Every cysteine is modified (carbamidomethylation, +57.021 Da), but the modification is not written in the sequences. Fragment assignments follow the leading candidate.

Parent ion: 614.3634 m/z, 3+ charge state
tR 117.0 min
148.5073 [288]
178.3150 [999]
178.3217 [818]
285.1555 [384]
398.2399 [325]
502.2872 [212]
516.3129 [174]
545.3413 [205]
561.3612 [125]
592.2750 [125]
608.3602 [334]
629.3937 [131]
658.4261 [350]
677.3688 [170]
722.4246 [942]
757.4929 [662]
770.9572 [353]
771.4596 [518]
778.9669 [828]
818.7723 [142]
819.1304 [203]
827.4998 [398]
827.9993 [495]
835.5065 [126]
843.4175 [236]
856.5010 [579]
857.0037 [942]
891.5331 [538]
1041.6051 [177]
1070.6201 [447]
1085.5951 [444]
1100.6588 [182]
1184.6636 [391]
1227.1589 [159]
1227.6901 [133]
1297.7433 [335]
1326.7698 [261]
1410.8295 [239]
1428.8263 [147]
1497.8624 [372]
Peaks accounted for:
561.3612 → y5
722.4246 → y13 2+
778.9669 → y14 2+
835.5065 → y15 2+
545.3413 → z5
658.4261 → z6
1085.5951 → z10
1326.7698 → z12
770.9572 → z14 2+
827.4998 → z15 2+
285.1555 → b3
398.2399 → b4
516.3129 → c5
629.3937 → c6
757.4929 → c7
1070.6201 → c10
1184.6636 → c11
1297.7433 → c12
1410.8295 → c13
1497.8624 → c14
856.5010 → c16 2+
771.4596 → y7-NH3
1428.8263 → z13+H
608.3602 → precursor-H2O 3+
827.9993 → z15 2+ isotope
857.0037 → c16 2+ isotope
Rank 1: NGLITLKDPTNILSTIK 99%
Modifications: none
Molecular formula: C82H145N21O26
Calculated mass: 1840.0670 Da
Share of listed intensity explained: 71%
Cleavages seen: 12 of 16
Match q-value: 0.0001

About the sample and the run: Sample conditions: organism: Homo sapiens; method: Orbitrap Fusion Lumos, trypsin digest, EThcD. Proteins were cut into peptides with trypsin. Fragmentation = EThcD.